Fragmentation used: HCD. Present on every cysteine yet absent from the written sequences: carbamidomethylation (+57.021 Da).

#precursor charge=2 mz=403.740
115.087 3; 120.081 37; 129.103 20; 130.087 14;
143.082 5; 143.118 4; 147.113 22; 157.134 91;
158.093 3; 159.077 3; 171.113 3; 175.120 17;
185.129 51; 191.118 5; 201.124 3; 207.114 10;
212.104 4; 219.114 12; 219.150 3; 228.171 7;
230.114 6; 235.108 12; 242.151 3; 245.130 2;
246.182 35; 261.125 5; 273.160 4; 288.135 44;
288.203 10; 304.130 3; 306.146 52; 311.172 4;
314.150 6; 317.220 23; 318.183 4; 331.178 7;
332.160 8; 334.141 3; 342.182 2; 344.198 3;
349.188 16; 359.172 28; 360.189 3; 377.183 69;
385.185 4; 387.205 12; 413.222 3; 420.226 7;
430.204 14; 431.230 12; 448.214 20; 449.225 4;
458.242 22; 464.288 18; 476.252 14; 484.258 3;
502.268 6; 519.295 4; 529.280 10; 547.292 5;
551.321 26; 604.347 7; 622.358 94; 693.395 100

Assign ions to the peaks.
int(AA-28) (115.087) | Imm-F (120.081) | y1-18 (129.103) | y1-17 (130.087) | int(AA) (143.082) | int(AV-28) (143.118) | y1 (147.113) | a2 (157.134) | int(AS) (159.077) | int(AV) (171.113) | b2 (185.129) | int(FA-28) (191.118) | int(SF-28) (207.114) | int(AAS-18) (212.104) | int(FA) (219.114) | a3 (228.171) | int(AAS) (230.114) | int(SF) (235.108) | y2 (246.182) | int(ASF-18) (288.135) | int(ASF) (306.146) | y3 (317.220) | int(FAV) (318.183) | int(AASF) (377.183) | y4 (464.288) | y5 (551.321) | y6-18 (604.347) | y6 (622.358) | y7 (693.395)

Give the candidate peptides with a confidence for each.
#1 IAASFAVK - 0.90

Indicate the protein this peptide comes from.
eIF5-mimic protein 1 (BZW2, Q9Y6E2), residues 182 to 189.